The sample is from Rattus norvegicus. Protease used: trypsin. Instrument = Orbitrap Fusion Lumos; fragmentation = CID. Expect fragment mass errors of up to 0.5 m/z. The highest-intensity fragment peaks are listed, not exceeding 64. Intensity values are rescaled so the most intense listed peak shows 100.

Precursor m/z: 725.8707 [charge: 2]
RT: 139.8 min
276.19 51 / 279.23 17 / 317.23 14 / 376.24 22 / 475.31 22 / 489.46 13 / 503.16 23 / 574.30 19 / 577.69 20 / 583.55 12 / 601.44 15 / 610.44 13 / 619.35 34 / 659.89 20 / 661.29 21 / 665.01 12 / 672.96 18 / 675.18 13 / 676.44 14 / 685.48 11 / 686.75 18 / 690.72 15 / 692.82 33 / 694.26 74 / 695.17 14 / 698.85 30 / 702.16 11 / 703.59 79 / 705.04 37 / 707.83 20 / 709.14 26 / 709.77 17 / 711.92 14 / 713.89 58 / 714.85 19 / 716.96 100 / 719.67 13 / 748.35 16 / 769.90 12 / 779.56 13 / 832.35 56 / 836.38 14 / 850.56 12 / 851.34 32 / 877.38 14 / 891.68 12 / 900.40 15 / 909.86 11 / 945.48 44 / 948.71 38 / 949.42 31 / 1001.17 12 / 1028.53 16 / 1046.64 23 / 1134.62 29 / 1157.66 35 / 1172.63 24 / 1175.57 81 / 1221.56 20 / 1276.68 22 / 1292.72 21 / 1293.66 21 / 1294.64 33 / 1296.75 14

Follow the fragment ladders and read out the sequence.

The precursor, m/z 725.8707 with charge state 2+, has neutral mass 1449.727 Da.

y ladder, read from the C-terminal end, beginning with water plus a proton (19.018):
y2 276.19: +257.17 = possibly A + W, or C(+57.02) + P, or E + Q, or R + T
y 619.35: +343.16 = a gap, not read here
y 748.35: +129.00 = E
y 877.38: +129.03 = E
y 948.71: +71.33 = A
y 1134.62: +185.91 = W
Remainder from the last y ion to MH+: 316.11 = S with the terminal +229.16

b series, N-terminal end first, starting from the mass of a proton (1.007):
b1 317.23: +316.22 = S with the terminal +229.16
b2 503.16: +185.93 = W
b3 574.30: +71.14 = A
b4 703.59: +129.29 = E
b5 832.35: +128.76 = E
b6 945.48: +113.13 = L/I
b7 1046.64: +101.16 = T
b8 1175.57: +128.93 = E
b9 1276.68: +101.11 = T
Spacing between the final b ion and MH+ minus water: 156.04 = R

Match: (tmt)-SWAEELTETR, calculated mass 1449.730 Da. The mass differences alone cannot distinguish L from I.

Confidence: 0.99
Peak labels: 276.19 = y2, 317.23 = b1, 475.31 = a2, 503.16 = b2, 574.30 = b3, 601.44 = y5-H2O, 619.35 = y5, 685.48 = b4-H2O, 703.59 = b4, 716.96 = precursor-H2O++, 748.35 = y6, 832.35 = b5, 877.38 = y7, 945.48 = b6, 948.71 = y8, 1028.53 = b7-H2O, 1046.64 = b7, 1134.62 = y9, 1157.66 = b8-H2O, 1175.57 = b8, 1276.68 = b9